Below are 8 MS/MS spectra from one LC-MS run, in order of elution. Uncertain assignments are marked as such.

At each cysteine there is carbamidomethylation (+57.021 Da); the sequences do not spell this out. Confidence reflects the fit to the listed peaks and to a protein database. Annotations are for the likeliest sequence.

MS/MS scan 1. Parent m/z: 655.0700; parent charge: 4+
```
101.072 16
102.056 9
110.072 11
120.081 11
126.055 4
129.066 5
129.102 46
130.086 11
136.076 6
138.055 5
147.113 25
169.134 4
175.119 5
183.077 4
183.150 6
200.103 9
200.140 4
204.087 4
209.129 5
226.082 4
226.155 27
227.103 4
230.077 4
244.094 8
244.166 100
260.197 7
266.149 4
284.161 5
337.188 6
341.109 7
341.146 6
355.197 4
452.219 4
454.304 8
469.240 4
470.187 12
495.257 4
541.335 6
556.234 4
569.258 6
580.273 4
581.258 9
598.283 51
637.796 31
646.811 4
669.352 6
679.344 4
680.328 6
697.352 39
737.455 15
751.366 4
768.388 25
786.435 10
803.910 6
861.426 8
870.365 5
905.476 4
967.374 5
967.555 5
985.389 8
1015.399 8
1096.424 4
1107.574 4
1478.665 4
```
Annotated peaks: 147.113 is y1 +K, 244.166 is y2 +P, 454.304 is y4 +PI, 541.335 is y5 +S, 737.455 is y7 +PV, 967.555 is y9 +TE, 803.910 is y16++, 861.426 is y17++ +N[Deamidated], 226.155 is b2 +KP, 355.197 is b3 +E, 469.240 is b4 +N, 598.283 is b5 +E, 697.352 is b6 +V, 768.388 is b7 +A, 129.102 is y1-H2O, 130.086 is y1-NH3, 209.129 is b2-NH3, 337.188 is b3-H2O, 452.219 is b4-NH3, 580.273 is b5-H2O, 581.258 is b5-NH3, 679.344 is b6-H2O, 680.328 is b6-NH3, 751.366 is b7-NH3, 669.352 is a6, 129.066 is int GA, 200.103 is int AQ, 226.082 is int EN-H2O, 227.103 is int PE, 230.077 is int N[Deamidated]GG, 244.094 is int EN, 266.149 is int PVS-H2O, 284.161 is int PVS, 341.146 is int PEN, 470.187 is int PENE, 569.258 is int PENEV, 101.072 is imm Q, 102.056 is imm E, 110.072 is imm H
Top hit: KPENEVAQN[Deamidated]GGAETSHTEPVSPIPK 0.90
Modified residues: deamidation on N9
Precursor mass error: -6.0 ppm
Neutral mass: 2616.251 Da

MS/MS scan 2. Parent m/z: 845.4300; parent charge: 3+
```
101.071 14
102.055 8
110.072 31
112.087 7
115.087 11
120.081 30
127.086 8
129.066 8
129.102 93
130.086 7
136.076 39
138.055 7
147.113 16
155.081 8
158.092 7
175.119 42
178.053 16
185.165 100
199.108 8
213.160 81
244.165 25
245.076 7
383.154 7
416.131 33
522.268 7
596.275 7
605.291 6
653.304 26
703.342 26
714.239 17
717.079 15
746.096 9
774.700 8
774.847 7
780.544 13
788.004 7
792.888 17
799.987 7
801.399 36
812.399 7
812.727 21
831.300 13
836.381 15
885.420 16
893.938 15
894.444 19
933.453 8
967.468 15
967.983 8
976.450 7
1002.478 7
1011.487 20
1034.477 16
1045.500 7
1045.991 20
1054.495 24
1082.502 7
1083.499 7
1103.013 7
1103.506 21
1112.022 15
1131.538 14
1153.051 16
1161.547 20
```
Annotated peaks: 175.119 is y1 +R, 605.291 is y5, 801.399 is y14++, 893.938 is y16++ +GQ, 967.468 is y17++ +F, 1054.495 is y19++ +SS, 1112.022 is y20++ +D, 1161.547 is y21++ +V, 774.700 is y21+++, 812.399 is y22+++ +L, 213.160 is b2 +VL, 933.453 is b9, 158.092 is y1-NH3, 792.888 is y14-NH3++, 885.420 is y16-NH3++, 1002.478 is y18-NH3++, 1045.500 is y19-H2O++, 1045.991 is y19-NH3++, 1103.013 is y20-H2O++, 1103.506 is y20-NH3++, 1153.051 is y21-NH3++, 185.165 is a2, 199.108 is int PT, 101.071 is imm Q, 102.055 is imm E, 112.087 is imm R-NH3, 120.081 is imm F, 894.444 is y16++ 13C
Top hit: VLVDSSFGQPTTQGEARREEATR 0.90
Modified residues: none
Precursor mass error: +6.3 ppm
Neutral mass: 2533.268 Da

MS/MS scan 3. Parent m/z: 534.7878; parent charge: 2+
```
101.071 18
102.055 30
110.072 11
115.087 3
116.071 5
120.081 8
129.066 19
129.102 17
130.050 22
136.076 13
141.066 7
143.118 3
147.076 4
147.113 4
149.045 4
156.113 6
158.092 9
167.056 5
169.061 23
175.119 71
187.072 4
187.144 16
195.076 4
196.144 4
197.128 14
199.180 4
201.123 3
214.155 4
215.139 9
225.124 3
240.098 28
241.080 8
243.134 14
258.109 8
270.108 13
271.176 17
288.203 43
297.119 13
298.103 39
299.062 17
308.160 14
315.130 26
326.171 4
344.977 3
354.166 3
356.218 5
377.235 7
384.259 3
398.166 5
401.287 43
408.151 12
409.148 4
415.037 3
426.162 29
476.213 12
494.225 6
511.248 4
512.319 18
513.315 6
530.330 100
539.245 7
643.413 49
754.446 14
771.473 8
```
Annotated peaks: 175.119 is y1 +R, 288.203 is y2 +I, 401.287 is y3 +I, 530.330 is y4 +E, 643.413 is y5 +I, 771.473 is y6 +Q, 169.061 is b2 +[Gln->pyro-Glu]-QG, 298.103 is b3 +E, 426.162 is b4 +Q, 539.245 is b5 +I, 158.092 is y1-NH3, 271.176 is y2-NH3, 384.259 is y3-NH3, 512.319 is y4-H2O, 754.446 is y6-NH3, 377.235 is y6-H2O++, 408.151 is b4-H2O, 141.066 is a2, 270.108 is a3, 398.166 is a4, 511.248 is a5, 187.072 is int GE, 215.139 is int IE-CO, 225.124 is int IE-H2O, 240.098 is int EQ-H2O, 243.134 is int IE, 258.109 is int EQ, 297.119 is int GEQ-H2O, 315.130 is int GEQ, 356.218 is int IEI, 101.071 is imm Q, 102.055 is imm E
Top hit: [Gln->pyro-Glu]-QGEQIEIIR 0.99
Modified residues: cyclisation to pyroglutamate on the N-terminus
Precursor mass error: -0.1 ppm
Neutral mass: 1067.561 Da

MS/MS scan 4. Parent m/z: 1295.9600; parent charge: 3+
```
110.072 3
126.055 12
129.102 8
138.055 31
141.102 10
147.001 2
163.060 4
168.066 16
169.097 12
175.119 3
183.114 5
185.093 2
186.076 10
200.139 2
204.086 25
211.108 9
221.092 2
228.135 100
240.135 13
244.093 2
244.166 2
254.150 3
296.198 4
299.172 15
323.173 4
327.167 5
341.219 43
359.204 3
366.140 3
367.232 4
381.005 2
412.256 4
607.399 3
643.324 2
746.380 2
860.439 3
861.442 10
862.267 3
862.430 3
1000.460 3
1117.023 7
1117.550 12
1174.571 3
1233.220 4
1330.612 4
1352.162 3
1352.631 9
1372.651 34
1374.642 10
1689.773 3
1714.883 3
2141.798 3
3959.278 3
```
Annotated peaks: 175.119 is y1 +R, 359.204 is y3 +SP, 323.173 is y6++ +ASQ, 746.380 is y7 +T, 1372.651 is y13, 228.135 is b2 +LN, 341.219 is b3 +L, 412.256 is b4 +A, 211.108 is b2-NH3, 200.139 is a2, 141.102 is int AP-CO, 169.097 is int AP, 185.093 is int PS, 240.135 is int APA, 244.093 is int NE, 299.172 is int NLA, 110.072 is imm H
Top hit: LNLAPAATTSNEPSGNNPPTHLSLDPTNAENTASQSPR selected as M+1 0.50 or anything else 0.50
Neutral mass: 3884.858 Da (M+1 peak)

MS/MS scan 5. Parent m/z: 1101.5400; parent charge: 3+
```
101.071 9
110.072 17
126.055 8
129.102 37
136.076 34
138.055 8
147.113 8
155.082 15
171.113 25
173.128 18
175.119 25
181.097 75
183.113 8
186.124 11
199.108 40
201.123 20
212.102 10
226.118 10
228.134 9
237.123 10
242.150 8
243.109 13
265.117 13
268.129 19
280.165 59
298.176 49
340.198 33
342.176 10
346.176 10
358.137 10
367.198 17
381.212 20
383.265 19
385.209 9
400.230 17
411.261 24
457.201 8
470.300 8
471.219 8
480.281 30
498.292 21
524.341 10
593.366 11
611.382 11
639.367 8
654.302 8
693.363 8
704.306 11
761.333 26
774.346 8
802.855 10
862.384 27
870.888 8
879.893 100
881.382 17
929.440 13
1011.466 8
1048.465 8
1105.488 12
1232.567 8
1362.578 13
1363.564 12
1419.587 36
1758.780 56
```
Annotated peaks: 175.119 is y1 +R, 400.230 is y3 +PQ, 704.306 is y6 +GSC, 761.333 is y7 +G, 862.384 is y8 +T, 1048.465 is y9 +W, 1105.488 is y10 +G, 1362.578 is y12 +PC, 1419.587 is y13 +G, 774.346 is y14++ +K, 802.855 is y15++ +G, 1758.780 is y17 +PG, 879.893 is y17++, 929.440 is y18++ +V, 1232.567 is y23++, 201.123 is b2 +LS, 298.176 is b3 +P, 498.292 is b5 +TV, 611.382 is b6 +I, 870.888 is y17-H2O++, 183.113 is b2-H2O, 280.165 is b3-H2O, 381.212 is b4-H2O, 480.281 is b5-H2O, 593.366 is b6-H2O, 173.128 is a2, 470.300 is a5, 155.082 is int PG, 171.113 is int PT-CO, 181.097 is int PT-H2O, 186.124 is int GK, 199.108 is int PT, 212.102 is int PGG, 226.118 is int PQ, 228.134 is int QV, 237.123 is int TY-CO, 265.117 is int TY, 340.198 is int PGGK, 385.209 is int SPTV, 411.261 is int PTVI, 524.341 is int PTVIL, 639.367 is int PTVILD, 101.071 is imm Q, 136.076 is imm Y
Top hit: LSPTVILDN[Deamidated]QVTYVPGGKGPCGWTGGSCPQR 0.45 or LSPTVILDNQ[Deamidated]VTYVPGGKGPCGWTGGSCPQR 0.30 or LSPTVILDNQVTYVPGGKGPCGWTGGSCPQR selected as M+1 0.20
Neutral mass: 3301.598 Da

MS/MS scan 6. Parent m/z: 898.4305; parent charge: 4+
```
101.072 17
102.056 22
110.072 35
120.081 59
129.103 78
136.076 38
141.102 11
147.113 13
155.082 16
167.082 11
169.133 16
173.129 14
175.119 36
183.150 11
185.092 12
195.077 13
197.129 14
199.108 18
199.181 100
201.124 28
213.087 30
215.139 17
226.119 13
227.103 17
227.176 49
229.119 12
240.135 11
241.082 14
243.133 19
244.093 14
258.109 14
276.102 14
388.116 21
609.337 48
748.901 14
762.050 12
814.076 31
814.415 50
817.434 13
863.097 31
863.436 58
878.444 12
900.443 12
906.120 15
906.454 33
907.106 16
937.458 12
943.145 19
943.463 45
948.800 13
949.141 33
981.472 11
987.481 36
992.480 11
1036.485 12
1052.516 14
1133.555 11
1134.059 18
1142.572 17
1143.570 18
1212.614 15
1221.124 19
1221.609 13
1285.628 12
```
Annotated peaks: 175.119 is y1 +R, 609.337 is y5, 748.901 is y12++, 1142.572 is y19++, 762.050 is y19+++, 814.076 is y21+++ +GV, 863.097 is y22+++ +F, 906.120 is y23+++ +E, 948.800 is y24+++ +Q, 227.176 is b2 +LL, 1133.555 is y19-H2O++, 1134.059 is y19-NH3++, 1285.628 is y22-NH3++, 199.181 is a2, 101.072 is imm Q, 102.056 is imm E, 120.081 is imm F, 136.076 is imm Y, 814.415 is y21+++ 13C, 863.436 is y22+++ 13C, 906.454 is y23+++ 13C, 949.141 is y24+++ 13C
Top hit: LLEEM[Oxidation]DQEFGVSTLVEEEFGQRRQDLYSAR 0.90
Modified residues: oxidation on M5
Precursor mass error: -1.8 ppm
Neutral mass: 3589.693 Da

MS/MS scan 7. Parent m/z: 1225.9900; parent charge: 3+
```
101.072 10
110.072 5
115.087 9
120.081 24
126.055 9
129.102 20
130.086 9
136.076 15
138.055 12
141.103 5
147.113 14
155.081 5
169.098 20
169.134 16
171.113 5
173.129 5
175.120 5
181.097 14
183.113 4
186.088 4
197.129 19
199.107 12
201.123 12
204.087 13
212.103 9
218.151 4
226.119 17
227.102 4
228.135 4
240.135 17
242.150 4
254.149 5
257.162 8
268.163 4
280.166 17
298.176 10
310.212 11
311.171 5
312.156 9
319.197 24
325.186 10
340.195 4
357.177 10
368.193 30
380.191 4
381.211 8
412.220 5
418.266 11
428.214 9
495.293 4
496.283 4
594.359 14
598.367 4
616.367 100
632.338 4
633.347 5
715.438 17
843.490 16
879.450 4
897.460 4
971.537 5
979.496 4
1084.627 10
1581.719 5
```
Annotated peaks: 147.113 is y1 +K, 218.151 is y2 +A, 319.197 is y3 +T, 418.266 is y4 +V, 616.367 is y6 +PT, 715.438 is y7 +V, 843.490 is y9 +GA, 971.537 is y10 +Q, 1084.627 is y11 +L, 897.460 is b9, 129.102 is y1-H2O, 130.086 is y1-NH3, 201.123 is y2-NH3, 598.367 is y6-H2O, 879.450 is b9-H2O, 979.496 is b10-NH3, 228.135 is int GAV, 240.135 is int APA, 268.163 is int AVP, 280.166 is int TPV-H2O, 298.176 is int TPV, 310.212 is int PVI, 311.171 is int APAA, 325.186 is int GAVP, 368.193 is int PAAQ, 412.220 is int PTVN, 495.293 is int PVIAN, 594.359 is int PVIANV, 101.072 is imm Q
Top hit: DSTPVIANVVSLASAPAAQPTVNSNSVLQGAVPTVTAK selected as M+1 0.35 or DSTPVIANVVSLASAPAAQPTVNSN[Deamidated]SVLQGAVPTVTAK 0.20 or DSTPVIANVVSLASAPAAQPTVN[Deamidated]SNSVLQGAVPTVTAK 0.20 or DSTPVIANVVSLASAPAAQ[Deamidated]PTVNSNSVLQGAVPTVTAK 0.15
Neutral mass: 3674.948 Da (M+1 peak)

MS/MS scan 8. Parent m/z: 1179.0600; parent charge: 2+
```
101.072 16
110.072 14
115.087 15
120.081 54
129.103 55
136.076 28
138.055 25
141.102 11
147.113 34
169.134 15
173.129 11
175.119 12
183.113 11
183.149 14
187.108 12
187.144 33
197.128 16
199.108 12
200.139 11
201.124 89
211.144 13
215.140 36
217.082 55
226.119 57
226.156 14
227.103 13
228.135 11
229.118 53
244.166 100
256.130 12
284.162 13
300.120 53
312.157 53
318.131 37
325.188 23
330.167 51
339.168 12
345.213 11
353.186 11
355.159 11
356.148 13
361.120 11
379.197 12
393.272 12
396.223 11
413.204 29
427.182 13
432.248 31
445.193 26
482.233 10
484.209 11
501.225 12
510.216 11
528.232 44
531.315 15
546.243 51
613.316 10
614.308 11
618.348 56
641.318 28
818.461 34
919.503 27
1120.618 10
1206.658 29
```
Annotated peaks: 147.113 is y1 +K, 244.166 is y2 +P, 345.213 is y3 +T, 432.248 is y4 +S, 531.315 is y5 +V, 618.348 is y6 +S, 818.461 is y8 +SL, 919.503 is y9 +T, 1206.658 is y12 +SSL, 229.118 is b2 +DL, 330.167 is b3 +T, 445.193 is b4 +D, 546.243 is b5 +T, 129.103 is y1-H2O, 226.156 is y2-H2O, 312.157 is b3-H2O, 427.182 is b4-H2O, 528.232 is b5-H2O, 641.318 is b6-H2O, 201.124 is a2, 187.108 is int SV, 187.144 is int LT-CO, 197.128 is int LT-H2O, 199.108 is int TP, 215.140 is int LT, 217.082 is int TD, 300.120 is int TDT-H2O, 318.131 is int TDT
Top hit: DLTDTLMDN[Deamidated]MSSLTSLSVSTPK 0.98
Modified residues: deamidation on N9
Precursor mass error: +1.2 ppm
Neutral mass: 2356.105 Da

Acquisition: Sample organism: Homo sapiens. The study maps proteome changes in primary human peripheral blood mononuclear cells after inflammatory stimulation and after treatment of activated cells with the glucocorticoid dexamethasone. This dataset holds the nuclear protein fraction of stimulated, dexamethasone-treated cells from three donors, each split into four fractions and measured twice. Recorded for this sample: material: peripheral blood mononuclear cells; treatment: inflammatory stimulation plus dexamethasone; extract: nuclear proteins; method: Q Exactive LC-MS/MS. The digestion used trypsin. Note that fragmentation was by HCD.